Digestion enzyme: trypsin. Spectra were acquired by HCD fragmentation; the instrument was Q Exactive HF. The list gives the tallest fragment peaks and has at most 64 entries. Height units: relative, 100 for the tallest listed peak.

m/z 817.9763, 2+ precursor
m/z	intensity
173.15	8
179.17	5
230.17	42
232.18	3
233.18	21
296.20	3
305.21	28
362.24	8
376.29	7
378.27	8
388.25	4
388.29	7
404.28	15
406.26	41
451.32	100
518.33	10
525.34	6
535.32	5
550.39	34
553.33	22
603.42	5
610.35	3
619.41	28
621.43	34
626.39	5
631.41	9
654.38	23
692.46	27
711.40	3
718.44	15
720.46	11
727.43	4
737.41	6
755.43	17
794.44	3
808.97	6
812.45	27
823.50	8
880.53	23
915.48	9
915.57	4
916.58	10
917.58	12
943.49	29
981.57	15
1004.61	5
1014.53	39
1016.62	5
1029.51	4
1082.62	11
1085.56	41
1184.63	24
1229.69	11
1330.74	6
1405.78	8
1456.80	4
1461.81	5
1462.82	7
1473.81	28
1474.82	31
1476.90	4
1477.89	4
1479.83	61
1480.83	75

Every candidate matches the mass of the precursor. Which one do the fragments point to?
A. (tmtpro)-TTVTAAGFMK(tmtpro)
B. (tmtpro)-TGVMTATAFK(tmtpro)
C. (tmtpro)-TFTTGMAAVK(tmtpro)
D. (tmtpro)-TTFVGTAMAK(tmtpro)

It's C: (tmtpro)-TFTTGMAAVK(tmtpro). Matches (b and y ions) = 4 for A, 5 for B, 18 for C and 6 for D.

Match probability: 99%
Identified fragments:
- 451.32: y_1
- 550.39: y_2
- 621.43: y_3
- 692.46: y_4
- 823.50: y_5
- 880.53: y_6
- 981.57: y_7
- 1082.62: y_8
- 1229.69: y_9
- 406.26: b_1
- 553.33: b_2
- 654.38: b_3
- 755.43: b_4
- 812.45: b_5
- 943.49: b_6
- 1014.53: b_7
- 1085.56: b_8
- 1184.63: b_9
- 603.42: y_3-H2O
- 535.32: b_2-H2O
- 737.41: b_4-H2O
- 794.44: b_5-H2O
- 378.27: a_1
- 525.34: a_2
- 626.39: a_3
- 727.43: a_4
- 808.97: prec-H2O^2+
- 305.21: intact tag